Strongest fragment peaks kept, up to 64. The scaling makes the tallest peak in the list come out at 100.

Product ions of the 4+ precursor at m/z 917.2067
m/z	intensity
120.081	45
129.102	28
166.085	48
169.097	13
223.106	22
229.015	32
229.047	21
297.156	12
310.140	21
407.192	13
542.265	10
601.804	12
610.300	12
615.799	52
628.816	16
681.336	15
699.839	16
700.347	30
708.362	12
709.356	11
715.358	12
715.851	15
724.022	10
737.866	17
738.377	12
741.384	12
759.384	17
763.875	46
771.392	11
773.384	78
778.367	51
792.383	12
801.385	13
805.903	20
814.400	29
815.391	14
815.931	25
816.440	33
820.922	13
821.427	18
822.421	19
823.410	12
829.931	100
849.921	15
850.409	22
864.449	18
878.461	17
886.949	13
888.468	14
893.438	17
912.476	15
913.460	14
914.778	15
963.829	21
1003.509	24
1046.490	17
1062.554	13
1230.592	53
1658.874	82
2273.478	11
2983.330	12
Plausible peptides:
#1 KSSSTGNLLDKDDLAIPPPDYGAASRAFPAQTASGF (90%)
Mods: none | Intensity explained: 44% | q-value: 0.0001 | Protein's organism: Homo sapiens | Order not shown by the fragments: K1-L9, K11-D13, P18-D20, Y21-F28, P29-A33
Ion assignments: 166.085 -> y1, 223.106 -> y2, 310.140 -> y3, 778.367 -> y8, 801.385 -> y16²⁺, 888.468 -> b9, 1003.509 -> b10, 681.336 -> b13²⁺, 737.866 -> b14²⁺, 773.384 -> b15²⁺, 1658.874 -> b16, 829.931 -> b16²⁺, 878.461 -> b17²⁺, 792.383 -> y16-H2O²⁺, 820.922 -> b16-H2O²⁺, 821.427 -> b16-NH3²⁺, 169.097 -> int PA, 297.156 -> int PAQ, 407.192 -> int PPPD, 120.081 -> Imm-F

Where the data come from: organism=Homo sapiens. Sample conditions: material: frontal cortex; clinical group: Alzheimer's disease. Enzymatic digestion was performed using Lys-N. Peptides were fragmented with HCD and the spectra were recorded on Orbitrap Eclipse.